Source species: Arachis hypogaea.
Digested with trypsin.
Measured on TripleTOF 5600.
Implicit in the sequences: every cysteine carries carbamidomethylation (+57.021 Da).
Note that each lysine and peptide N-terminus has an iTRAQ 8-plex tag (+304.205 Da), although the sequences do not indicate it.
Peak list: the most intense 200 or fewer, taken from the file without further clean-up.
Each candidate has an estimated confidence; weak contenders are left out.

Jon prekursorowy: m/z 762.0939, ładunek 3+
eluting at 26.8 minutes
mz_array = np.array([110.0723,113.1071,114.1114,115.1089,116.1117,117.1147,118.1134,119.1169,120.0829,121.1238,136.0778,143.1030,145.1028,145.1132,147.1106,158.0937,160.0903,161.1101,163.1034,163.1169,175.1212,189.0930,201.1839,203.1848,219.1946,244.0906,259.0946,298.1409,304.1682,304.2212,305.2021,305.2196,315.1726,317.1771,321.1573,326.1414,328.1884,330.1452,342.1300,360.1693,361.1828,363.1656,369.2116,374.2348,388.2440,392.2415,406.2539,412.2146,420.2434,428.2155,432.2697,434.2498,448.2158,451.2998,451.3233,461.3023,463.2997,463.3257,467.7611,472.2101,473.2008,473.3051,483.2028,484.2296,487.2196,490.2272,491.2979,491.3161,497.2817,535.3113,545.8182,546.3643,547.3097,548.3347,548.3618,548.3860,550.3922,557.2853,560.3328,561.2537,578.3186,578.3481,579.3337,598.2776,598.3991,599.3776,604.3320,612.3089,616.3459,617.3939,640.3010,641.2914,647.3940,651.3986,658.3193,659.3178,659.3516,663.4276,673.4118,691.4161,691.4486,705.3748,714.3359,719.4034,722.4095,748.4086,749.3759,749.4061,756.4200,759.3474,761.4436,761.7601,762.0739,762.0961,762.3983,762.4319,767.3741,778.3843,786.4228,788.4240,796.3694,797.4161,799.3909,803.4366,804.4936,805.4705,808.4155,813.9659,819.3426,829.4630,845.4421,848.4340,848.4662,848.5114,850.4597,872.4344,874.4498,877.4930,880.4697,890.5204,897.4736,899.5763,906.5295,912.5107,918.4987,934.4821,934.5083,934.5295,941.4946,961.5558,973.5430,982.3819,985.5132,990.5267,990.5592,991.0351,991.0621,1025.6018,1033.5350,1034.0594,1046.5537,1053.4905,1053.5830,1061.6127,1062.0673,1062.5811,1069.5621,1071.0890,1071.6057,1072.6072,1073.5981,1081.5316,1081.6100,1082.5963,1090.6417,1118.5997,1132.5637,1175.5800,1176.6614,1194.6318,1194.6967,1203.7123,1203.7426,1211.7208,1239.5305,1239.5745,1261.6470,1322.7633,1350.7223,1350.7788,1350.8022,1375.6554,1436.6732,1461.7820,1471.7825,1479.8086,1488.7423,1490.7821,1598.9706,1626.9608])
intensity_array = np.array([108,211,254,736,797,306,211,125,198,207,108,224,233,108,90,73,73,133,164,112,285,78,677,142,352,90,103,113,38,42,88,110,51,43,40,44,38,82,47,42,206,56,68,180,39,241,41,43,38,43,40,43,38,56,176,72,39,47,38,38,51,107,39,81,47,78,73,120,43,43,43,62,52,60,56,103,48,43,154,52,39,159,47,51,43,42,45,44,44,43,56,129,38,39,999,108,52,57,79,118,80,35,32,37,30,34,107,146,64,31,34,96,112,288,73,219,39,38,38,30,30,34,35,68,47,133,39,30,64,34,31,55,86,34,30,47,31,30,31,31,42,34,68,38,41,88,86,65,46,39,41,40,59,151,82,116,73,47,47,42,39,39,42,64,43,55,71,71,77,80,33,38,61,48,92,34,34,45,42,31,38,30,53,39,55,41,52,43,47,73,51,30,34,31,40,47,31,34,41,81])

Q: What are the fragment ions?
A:
| m/z | ion |
|---|---|
| 113.1071 | reporter ion |
| 114.1114 | reporter ion |
| 115.1089 | reporter ion |
| 116.1117 | reporter ion |
| 117.1147 | reporter ion |
| 118.1134 | reporter ion |
| 119.1169 | reporter ion |
| 158.0937 | y1-NH3 |
| 175.1212 | y1 |
| 298.1409 | internal PAE |
| 361.1828 | y3 |
| 392.2415 | b1 |
| 463.3257 | a2 |
| 472.2101 | y4-H2O |
| 473.2008 | y4-NH3 |
| 473.3051 | b2-H2O |
| 490.2272 | y4 |
| 491.3161 | b2 |
| 545.8182 | y7(2+) |
| 560.3328 | b3-H2O |
| 561.2537 | y5 |
| 578.3481 | b3 |
| 640.3010 | y6-H2O |
| 641.2914 | y6-NH3 |
| 658.3193 | y6 |
| 659.3178 | y6 13C |
| 673.4118 | b4-H2O |
| 691.4161 | b4 |
| 756.4200 | precursor-NH3(3+) |
| 762.0961 | precursor(3+) |
| 762.4319 | precursor(3+) 13C |
| 788.4240 | y11-H2O(2+) |
| 797.4161 | y11(2+) |
| 805.4705 | b5 |
| 845.4421 | y12-NH3(2+) |
| 897.4736 | y13(2+) |
| 934.5083 | b6 |
| 1072.6072 | y7-H2O |
| 1176.6614 | b8-H2O |
| 1203.7123 | y8 |
| 1350.7788 | y9 |
| 1461.7820 | y10-H2O |
| 1479.8086 | y10 |
| 1598.9706 | a9 |
| 1626.9608 | b9 |

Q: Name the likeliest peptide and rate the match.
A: SVSINEFLKPAEGER [0.99]

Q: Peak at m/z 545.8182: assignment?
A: You are looking at y7(2+) at m/z 545.8182, which corresponds to the last 7 residues (KPAEGER), charge 2+.

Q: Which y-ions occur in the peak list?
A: y1, y3, y4, y5, y6, y7, y8, y9, y10, y11 and y13.